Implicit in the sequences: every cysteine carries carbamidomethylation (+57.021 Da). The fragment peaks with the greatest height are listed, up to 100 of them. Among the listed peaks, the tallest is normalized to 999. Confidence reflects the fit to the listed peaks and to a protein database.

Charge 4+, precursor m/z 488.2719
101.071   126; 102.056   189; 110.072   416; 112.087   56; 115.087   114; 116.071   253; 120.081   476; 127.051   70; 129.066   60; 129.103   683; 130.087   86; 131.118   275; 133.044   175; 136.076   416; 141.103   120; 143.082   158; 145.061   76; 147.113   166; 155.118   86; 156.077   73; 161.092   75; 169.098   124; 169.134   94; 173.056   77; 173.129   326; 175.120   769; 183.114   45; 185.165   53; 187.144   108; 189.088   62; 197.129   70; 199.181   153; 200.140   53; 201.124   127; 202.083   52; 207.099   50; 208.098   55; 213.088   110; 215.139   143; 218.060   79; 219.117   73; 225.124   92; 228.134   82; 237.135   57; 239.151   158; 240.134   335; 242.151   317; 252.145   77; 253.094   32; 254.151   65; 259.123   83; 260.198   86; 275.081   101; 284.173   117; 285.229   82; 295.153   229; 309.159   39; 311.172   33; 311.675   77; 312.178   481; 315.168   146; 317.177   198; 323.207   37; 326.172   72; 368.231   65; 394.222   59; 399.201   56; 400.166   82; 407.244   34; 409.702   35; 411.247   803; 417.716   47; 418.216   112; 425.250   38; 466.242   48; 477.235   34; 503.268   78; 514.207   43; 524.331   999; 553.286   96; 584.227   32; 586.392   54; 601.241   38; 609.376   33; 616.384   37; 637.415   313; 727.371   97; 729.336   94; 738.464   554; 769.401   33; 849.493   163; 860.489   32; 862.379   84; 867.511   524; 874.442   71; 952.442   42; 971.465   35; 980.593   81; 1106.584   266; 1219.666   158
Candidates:
* LQKPAACNSIETLLVHR | 0.99
Theoretical neutral mass: 1949.0517 Da
Error: +3.5 ppm
Explained intensity: 48%
Cleavages seen: 11 of 16
Source protein: Gamma-glutamyl phosphate reductase (proA, A0A0B7GY54)
Stretches of unproven order: L1-Q2, K3-A6, N8-S9
Peak labels:
mz,ion
175.120,y1+
312.178,y2+
411.247,y3+
524.331,y4+
637.415,y5+
738.464,y6+
867.511,y7+
980.593,y8+
242.151,b2+
609.376,b6+
769.401,b7+
295.153,y2-NH3+
394.222,y3-NH3+
849.493,y7-H2O+
425.250,y7-H2O++
225.124,b2-NH3+
477.235,b9-NH3++
240.134,internal-PAA
315.168,internal-NSI
368.231,internal-KPAA
400.166,internal-PAAC
514.207,internal-PAACN
601.241,internal-PAACNS
101.071,Q immonium
102.056,E immonium
110.072,H immonium
112.087,R-NH3 immonium
133.044,C(cam) immonium

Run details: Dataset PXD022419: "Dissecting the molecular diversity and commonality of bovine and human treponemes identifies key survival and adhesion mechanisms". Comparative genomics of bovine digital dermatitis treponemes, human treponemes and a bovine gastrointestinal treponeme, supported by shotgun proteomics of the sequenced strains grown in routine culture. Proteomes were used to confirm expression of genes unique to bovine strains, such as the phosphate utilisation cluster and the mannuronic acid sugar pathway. Experimental condition: material: cell pellet. Proteins were digested with trypsin. Spectrometer: Q Exactive.